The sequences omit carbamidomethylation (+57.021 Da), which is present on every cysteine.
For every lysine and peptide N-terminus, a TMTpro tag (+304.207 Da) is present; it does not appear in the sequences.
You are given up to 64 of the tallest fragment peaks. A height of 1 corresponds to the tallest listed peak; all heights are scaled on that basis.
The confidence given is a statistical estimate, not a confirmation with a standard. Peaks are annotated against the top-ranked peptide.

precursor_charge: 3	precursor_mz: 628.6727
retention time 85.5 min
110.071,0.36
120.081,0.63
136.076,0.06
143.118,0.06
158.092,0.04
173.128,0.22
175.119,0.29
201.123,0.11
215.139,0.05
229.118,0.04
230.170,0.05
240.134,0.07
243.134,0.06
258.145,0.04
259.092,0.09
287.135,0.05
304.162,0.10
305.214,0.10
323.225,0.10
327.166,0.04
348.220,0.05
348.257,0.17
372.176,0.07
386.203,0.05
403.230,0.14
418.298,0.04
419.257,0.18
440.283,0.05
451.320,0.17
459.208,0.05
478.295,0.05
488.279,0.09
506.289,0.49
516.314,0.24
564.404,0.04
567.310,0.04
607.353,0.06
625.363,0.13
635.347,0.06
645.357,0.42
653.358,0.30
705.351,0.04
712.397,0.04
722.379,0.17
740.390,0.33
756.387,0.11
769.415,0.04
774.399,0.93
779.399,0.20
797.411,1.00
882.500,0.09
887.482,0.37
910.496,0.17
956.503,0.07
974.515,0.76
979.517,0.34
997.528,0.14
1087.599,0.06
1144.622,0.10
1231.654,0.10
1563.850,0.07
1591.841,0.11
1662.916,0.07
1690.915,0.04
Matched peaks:
175.12,y1 +R
304.16,y2 +E
403.23,y3 +V
516.31,y4 +I
645.36,y5 +E
774.40,y6 +E
887.48,y7 +I
974.52,y8 +S
1087.60,y9 +L
1144.62,y10 +G
1231.65,y11 +S
419.26,b1 +N
506.29,b2 +S
653.36,b3 +F
740.39,b4 +S
797.41,b5 +G
910.50,b6 +L
997.53,b7 +S
158.09,y1-NH3
287.14,y2-NH3
386.20,y3-NH3
756.39,y6-H2O
956.50,y8-H2O
488.28,b2-H2O
635.35,b3-H2O
722.38,b4-H2O
779.40,b5-H2O
979.52,b7-H2O
478.30,a2
625.36,a3
712.40,a4
769.42,a5
882.50,a6
173.13,internal LS-CO
201.12,internal LS
215.14,internal IE-CO
229.12,internal VE
240.13,internal SGL-H2O
243.13,internal IE
258.15,internal SGL
259.09,internal EE
372.18,internal IEE
459.21,internal SIEE
120.08,imm. F
305.21,tag ion
Candidates, best first:
1) NSFSGLSIEEIVER, probability 0.99
PTMs: only the fixed ones
Elemental formula: C76[13C]7H135N19[15N]2O28
Precursor mass error: +0.1 ppm
Intensity explained: 85%
Bonds covered: 13 of 13
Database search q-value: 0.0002
From protein: E3 ubiquitin-protein ligase TTC3 (Ttc3, D3ZSP7)
Residues: 1874-1887
Precursor neutral mass: 1882.996 Da
Order not shown by the fragments: none

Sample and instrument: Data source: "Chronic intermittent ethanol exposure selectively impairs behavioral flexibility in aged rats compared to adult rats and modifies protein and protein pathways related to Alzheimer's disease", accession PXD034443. Taxonomy: Rattus norvegicus. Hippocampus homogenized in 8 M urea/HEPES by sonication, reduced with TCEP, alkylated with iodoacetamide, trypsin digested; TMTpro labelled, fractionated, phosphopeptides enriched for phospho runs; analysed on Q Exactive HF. Sample conditions: material: hippocampus; time: aged (70 weeks old at start); tmt mix: ethanol gavage and water gavage rats; fraction: 21. Digestion: trypsin. Spectrometer: Q Exactive HF.